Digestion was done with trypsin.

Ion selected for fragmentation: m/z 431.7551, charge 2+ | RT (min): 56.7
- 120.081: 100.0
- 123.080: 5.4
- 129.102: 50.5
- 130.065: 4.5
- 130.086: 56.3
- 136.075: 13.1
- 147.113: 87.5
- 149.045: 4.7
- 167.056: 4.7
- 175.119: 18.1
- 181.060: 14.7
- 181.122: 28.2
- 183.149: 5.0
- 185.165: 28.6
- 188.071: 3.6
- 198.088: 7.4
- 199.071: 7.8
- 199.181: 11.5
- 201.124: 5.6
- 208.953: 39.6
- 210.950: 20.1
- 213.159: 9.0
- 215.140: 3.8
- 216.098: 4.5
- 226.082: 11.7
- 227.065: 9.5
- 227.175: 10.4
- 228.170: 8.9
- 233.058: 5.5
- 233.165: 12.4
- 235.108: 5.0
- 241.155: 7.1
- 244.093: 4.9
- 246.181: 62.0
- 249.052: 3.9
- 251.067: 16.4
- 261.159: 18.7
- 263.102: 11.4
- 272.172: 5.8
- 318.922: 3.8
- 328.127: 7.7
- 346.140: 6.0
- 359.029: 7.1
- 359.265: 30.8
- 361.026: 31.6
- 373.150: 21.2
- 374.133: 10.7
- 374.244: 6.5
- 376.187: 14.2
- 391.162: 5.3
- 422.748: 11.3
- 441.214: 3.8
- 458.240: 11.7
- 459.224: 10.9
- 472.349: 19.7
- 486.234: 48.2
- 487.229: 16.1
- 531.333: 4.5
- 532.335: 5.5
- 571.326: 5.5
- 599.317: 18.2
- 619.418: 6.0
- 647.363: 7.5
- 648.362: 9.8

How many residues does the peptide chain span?
7 residues in total.

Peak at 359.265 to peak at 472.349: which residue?
Spacing 113.084 -> leucine or isoleucine (L/I), residue mass 113.084.

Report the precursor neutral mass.
Taking the proton mass 1.00728 off the m/z and then multiplying by 2 gives 861.496 Da.

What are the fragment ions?
120.081 = F immonium, 147.113 = y1, 246.181 = y2, 130.086 = y1-NH3, 129.102 = y1-H2O, 486.234 = b4-H2O, 359.265 = y3, 185.165 = int IV-CO, 373.150 = b3-H2O, 472.349 = y4, 261.159 = int FL, 599.317 = b5-H2O, 376.187 = int DFL, 233.165 = int FL-CO, 226.082 = b2-H2O, 199.181 = int LI-CO, 263.102 = int DF, 422.748 = precursor-H2O++, 374.133 = b3-NH3, 227.175 = int LI, 227.065 = b2-NH3, 213.159 = int IV, 228.170 = y2-H2O, 374.244 = int FLI, 619.418 = y5, 391.162 = b3, 235.108 = int DF-CO, 244.093 = b2, 216.098 = a2

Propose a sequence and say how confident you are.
{"QDFLIVK": "very strong, 98%"}

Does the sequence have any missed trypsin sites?
No missed sites.